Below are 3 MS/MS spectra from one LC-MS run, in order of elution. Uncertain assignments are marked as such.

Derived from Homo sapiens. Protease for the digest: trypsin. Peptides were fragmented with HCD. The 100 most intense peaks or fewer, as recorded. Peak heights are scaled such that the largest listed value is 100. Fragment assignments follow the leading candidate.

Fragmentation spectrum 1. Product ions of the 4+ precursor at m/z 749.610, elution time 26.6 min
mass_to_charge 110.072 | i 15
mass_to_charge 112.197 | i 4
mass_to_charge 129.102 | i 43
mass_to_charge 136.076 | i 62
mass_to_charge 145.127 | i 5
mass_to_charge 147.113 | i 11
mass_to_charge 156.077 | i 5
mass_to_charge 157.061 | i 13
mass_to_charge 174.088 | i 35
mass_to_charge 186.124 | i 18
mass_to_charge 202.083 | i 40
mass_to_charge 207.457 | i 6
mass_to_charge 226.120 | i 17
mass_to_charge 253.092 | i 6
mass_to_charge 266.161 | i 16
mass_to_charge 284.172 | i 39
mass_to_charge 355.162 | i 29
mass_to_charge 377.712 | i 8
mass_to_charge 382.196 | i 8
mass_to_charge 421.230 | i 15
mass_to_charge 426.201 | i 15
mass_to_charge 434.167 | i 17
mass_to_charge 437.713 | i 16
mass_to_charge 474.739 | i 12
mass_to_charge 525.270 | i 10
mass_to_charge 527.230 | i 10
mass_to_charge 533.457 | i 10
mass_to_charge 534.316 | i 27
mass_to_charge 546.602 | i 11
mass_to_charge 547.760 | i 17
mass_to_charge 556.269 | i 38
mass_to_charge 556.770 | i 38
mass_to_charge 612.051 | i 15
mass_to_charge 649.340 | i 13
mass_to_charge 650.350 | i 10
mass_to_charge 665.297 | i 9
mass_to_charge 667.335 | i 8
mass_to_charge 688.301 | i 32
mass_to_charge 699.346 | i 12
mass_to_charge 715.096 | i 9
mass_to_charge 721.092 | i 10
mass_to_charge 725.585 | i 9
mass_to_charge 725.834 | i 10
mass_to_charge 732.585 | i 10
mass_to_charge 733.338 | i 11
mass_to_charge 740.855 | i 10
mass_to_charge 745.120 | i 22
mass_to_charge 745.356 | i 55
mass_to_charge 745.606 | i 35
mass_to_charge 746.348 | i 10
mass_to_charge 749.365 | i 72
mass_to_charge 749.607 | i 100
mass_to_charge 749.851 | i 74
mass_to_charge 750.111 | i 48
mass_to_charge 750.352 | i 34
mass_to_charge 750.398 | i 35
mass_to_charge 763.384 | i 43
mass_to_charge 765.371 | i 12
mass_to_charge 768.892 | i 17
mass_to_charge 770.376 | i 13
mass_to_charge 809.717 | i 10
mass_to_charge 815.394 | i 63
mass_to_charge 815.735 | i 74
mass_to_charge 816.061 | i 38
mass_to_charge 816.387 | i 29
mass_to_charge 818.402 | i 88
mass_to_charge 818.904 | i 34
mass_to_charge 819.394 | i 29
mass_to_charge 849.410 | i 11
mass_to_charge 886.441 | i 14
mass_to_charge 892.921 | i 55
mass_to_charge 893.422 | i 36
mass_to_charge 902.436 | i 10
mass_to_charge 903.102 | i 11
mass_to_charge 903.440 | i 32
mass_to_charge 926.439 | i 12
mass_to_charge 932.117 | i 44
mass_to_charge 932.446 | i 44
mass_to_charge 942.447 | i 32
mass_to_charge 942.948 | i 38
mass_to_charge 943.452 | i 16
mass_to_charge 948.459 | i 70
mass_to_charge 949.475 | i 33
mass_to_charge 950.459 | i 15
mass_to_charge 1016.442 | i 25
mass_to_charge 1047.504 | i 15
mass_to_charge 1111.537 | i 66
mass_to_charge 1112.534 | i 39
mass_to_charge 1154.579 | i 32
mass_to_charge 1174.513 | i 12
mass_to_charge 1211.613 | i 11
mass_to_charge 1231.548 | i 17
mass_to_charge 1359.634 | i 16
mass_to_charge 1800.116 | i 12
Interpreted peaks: 147.113 (y1 +K), 284.172 (y2 +H), 421.230 (y3 +H), 534.316 (y4 +I), 649.340 (y5 +D), 763.384 (y6 +N), 382.196 (y6++), 948.459 (y8 +GQ), 474.739 (y8++), 1111.537 (y9 +Y), 556.269 (y9++), 818.402 (y14++), 1047.504 (y19++), 815.394 (y23+++), 202.083 (b2 +NS), 688.301 (b6), 1016.442 (b10), 1174.513 (b12 +AS), 1231.548 (b13 +G), 1359.634 (b14 +K), 892.921 (b18++), 942.447 (b19++ +V), 129.102 (y1-H2O), 266.161 (y2-H2O), 746.348 (y6-NH3), 437.713 (y7-NH3++), 547.760 (y9-NH3++), 902.436 (y16-NH3++), 434.167 (b4-H2O), 174.088 (a2), 186.124 (int. GK), 226.120 (int. PQ), 355.162 (int. PQE), 426.201 (int. PQEA), 525.270 (int. PQEAV), 110.072 (immonium H), 136.076 (immonium Y), 556.770 (y9++ isotope), 815.735 (y23+++ isotope), 818.904 (y14++ isotope), 893.422 (b18++ isotope), 942.948 (b19++ isotope), 943.452 (b19++ 2nd isotope), 1112.534 (y9 isotope)
Call: NSSYVHGGVDASGKPQEAVYGQNDIHHK via the M+1 peak
P(correct): 90%

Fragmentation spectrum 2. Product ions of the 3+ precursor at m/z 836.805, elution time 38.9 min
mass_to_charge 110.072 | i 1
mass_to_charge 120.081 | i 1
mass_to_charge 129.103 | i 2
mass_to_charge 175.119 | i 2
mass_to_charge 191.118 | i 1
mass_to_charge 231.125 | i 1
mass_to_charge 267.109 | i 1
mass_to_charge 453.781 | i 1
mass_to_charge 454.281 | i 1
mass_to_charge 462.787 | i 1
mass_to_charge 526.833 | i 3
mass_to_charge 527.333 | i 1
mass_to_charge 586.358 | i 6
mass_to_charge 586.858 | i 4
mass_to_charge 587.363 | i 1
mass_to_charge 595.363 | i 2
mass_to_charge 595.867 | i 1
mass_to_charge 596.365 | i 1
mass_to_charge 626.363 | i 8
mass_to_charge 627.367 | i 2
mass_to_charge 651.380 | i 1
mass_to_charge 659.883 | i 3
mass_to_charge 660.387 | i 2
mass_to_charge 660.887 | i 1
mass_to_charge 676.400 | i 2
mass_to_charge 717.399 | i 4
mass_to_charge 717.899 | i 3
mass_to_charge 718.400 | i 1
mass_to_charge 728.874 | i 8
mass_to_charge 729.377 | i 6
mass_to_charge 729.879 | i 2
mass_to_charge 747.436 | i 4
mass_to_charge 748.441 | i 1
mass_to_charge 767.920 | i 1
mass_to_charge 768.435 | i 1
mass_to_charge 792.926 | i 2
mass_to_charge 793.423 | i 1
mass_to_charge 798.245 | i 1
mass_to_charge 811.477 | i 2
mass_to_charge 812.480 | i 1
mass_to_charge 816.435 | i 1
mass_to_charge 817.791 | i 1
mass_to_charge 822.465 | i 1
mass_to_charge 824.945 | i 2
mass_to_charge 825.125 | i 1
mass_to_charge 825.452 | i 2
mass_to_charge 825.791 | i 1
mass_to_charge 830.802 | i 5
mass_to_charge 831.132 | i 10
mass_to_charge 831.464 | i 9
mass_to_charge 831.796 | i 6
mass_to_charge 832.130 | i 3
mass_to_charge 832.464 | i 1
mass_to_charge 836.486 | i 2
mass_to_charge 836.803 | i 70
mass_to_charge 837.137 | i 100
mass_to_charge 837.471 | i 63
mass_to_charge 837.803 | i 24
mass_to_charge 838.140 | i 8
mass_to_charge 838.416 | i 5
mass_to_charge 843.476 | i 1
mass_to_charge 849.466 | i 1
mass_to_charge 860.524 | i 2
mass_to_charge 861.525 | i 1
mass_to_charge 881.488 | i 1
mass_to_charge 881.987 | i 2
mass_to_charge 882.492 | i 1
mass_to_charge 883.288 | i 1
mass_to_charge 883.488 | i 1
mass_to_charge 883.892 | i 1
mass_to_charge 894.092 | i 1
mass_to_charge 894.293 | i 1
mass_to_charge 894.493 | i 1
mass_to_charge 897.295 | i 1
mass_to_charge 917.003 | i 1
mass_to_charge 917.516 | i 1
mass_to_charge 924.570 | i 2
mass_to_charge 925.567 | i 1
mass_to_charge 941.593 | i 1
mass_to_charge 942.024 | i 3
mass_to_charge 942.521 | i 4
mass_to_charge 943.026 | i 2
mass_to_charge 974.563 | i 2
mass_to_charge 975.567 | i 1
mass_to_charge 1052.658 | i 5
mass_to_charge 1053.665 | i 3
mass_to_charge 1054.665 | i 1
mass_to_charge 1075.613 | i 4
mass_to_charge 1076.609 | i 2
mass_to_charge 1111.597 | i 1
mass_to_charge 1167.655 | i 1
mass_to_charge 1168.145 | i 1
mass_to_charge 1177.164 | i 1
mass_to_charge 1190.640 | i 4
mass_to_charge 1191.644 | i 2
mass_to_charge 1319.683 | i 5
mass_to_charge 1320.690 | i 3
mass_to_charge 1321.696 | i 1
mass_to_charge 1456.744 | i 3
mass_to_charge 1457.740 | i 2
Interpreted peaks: 175.119 (y1 +R), 676.400 (y6), 747.436 (y7 +A), 860.524 (y8 +L), 974.563 (y9 +N), 1075.613 (y10 +T), 1190.640 (y11 +D), 1319.683 (y12 +E), 1456.744 (y13 +H), 728.874 (y13++), 792.926 (y14++ +K), 849.466 (y15++ +L), 942.024 (y17++ +GK), 626.363 (b6), 811.477 (b8 +GK), 924.570 (b9 +L), 462.787 (b9++), 1052.658 (b10 +K), 526.833 (b10++), 595.363 (b11++ +H), 659.883 (b12++ +E), 717.399 (b13++ +D), 767.920 (b14++ +T), 824.945 (b15++ +N), 881.488 (b16++ +L), 917.003 (b17++ +A), 1167.655 (b22++), 191.118 (b4-NH3++), 453.781 (b9-H2O++), 586.358 (b11-H2O++), 816.435 (b15-NH3++), 830.802 (precursor-H2O+++), 831.132 (precursor-NH3+++), 836.803 (precursor+++), 267.109 (int. HE), 110.072 (immonium H), 454.281 (b9-H2O++ isotope), 527.333 (b10++ isotope), 586.858 (b11-H2O++ isotope), 587.363 (b11-H2O++ 2nd isotope), 595.867 (b11++ isotope), 596.365 (b11++ 2nd isotope), 627.367 (b6 isotope), 660.387 (b12++ isotope), 660.887 (b12++ 2nd isotope), 717.899 (b13++ isotope), 718.400 (b13++ 2nd isotope), 729.377 (y13++ isotope), 729.879 (y13++ 2nd isotope), 748.441 (y7 isotope), 793.423 (y14++ isotope), 812.480 (b8 isotope), 825.452 (b15++ isotope), 831.464 (precursor-NH3+++ isotope), 831.796 (precursor-NH3+++ 2nd isotope), 832.130 (precursor-NH3+++ 3rd isotope), 837.137 (precursor+++ isotope), 837.471 (precursor+++ 2nd isotope), 837.803 (precursor+++ 3rd isotope), 861.525 (y8 isotope), 881.987 (b16++ isotope), 882.492 (b16++ 2nd isotope), 925.567 (b9 isotope), 942.521 (y17++ isotope), 943.026 (y17++ 2nd isotope), 975.567 (y9 isotope), 1053.665 (b10 isotope), 1054.665 (b10 2nd isotope), 1076.609 (y10 isotope), 1191.644 (y11 isotope), 1320.690 (y12 isotope), 1321.696 (y12 2nd isotope), 1457.740 (y13 isotope)
Call: RGLALDGKLKHEDTNLASSTIIR
P(correct): 50%
Competing matches: RGLALDGKLKHEDTNLASSTLLR (50%)

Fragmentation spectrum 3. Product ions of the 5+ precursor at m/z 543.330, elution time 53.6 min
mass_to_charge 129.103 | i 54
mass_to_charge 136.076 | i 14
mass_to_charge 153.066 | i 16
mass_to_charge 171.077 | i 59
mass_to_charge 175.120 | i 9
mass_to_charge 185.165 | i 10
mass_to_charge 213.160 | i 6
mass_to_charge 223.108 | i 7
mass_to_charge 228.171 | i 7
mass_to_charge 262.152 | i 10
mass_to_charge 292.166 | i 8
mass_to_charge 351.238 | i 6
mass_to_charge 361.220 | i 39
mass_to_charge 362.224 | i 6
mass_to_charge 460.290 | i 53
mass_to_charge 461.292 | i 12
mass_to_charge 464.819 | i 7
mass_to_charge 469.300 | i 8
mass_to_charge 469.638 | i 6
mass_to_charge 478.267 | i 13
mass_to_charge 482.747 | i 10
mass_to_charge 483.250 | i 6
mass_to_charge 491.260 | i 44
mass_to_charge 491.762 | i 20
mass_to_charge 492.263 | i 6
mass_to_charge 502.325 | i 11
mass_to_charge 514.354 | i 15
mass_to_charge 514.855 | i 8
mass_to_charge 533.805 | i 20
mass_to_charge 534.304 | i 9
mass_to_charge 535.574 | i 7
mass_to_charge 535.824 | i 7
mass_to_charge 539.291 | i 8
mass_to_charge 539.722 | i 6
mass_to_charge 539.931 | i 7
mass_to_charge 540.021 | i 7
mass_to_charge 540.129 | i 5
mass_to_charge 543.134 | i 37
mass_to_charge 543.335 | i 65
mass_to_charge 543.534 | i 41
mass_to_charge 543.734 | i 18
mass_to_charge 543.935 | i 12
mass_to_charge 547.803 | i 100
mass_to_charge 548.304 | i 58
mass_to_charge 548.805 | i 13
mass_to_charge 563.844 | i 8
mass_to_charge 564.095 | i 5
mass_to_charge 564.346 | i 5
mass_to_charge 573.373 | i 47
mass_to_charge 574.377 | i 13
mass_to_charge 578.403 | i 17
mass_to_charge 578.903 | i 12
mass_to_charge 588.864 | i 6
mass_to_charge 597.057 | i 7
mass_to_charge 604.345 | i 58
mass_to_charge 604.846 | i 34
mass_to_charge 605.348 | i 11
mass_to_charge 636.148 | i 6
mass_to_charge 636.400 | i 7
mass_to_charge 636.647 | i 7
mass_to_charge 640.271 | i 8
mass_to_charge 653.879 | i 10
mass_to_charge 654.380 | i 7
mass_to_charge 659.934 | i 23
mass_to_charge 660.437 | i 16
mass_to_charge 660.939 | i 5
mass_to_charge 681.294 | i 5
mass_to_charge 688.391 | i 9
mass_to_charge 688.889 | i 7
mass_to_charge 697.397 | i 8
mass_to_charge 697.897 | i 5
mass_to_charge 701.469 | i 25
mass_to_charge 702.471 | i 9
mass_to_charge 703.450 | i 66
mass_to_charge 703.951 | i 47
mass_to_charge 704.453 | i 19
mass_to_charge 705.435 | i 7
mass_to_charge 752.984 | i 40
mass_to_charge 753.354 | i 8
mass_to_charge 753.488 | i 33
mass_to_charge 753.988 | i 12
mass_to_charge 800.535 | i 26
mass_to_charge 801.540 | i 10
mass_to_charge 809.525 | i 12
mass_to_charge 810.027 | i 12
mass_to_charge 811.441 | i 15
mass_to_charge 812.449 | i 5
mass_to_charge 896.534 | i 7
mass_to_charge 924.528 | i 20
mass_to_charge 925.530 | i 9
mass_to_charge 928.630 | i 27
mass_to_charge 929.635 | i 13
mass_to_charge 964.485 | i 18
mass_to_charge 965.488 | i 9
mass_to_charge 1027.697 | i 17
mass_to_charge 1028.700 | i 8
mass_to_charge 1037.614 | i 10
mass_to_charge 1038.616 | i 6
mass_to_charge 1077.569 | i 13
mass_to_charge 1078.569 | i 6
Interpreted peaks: 175.120 (y1 +R), 262.152 (y2 +S), 361.220 (y3 +V), 460.290 (y4 +V), 573.373 (y5 +L), 701.469 (y6 +K), 351.238 (y6++), 800.535 (y7 +V), 928.630 (y8 +K), 464.819 (y8++), 1027.697 (y9 +V), 514.354 (y9++), 578.403 (y10++ +K), 659.934 (y11++ +Y), 703.450 (y12++ +S), 469.300 (y12+++), 752.984 (y13++ +V), 502.325 (y13+++), 809.525 (y14++ +I), 540.021 (y14+++), 681.294 (b6-H2O), 964.485 (b9-H2O), 482.747 (b9-H2O++), 1077.569 (b10-H2O), 539.291 (b10-H2O++), 539.722 (precursor-H2O^5), 539.931 (precursor-NH3^5), 185.165 (int. IV-CO), 213.160 (int. IV), 228.171 (int. KV), 292.166 (int. YK), 478.267 (int. VSYK), 136.076 (immonium Y), 362.224 (y3 isotope), 461.292 (y4 isotope), 469.638 (y12+++ isotope), 483.250 (b9-H2O++ isotope), 514.855 (y9++ isotope), 540.129 (precursor-NH3^5 isotope), 574.377 (y5 isotope), 578.903 (y10++ isotope), 660.437 (y11++ isotope), 660.939 (y11++ 2nd isotope), 702.471 (y6 isotope), 703.951 (y12++ isotope), 704.453 (y12++ 2nd isotope), 753.488 (y13++ isotope), 753.988 (y13++ 2nd isotope), 801.540 (y7 isotope), 810.027 (y14++ isotope), 929.635 (y8 isotope), 965.488 (b9-H2O isotope), 1028.700 (y9 isotope), 1078.569 (b10-H2O isotope)
Call: [Acetyl]-EGANREILGIIVSYKVKVKLVVSR
P(correct): 99%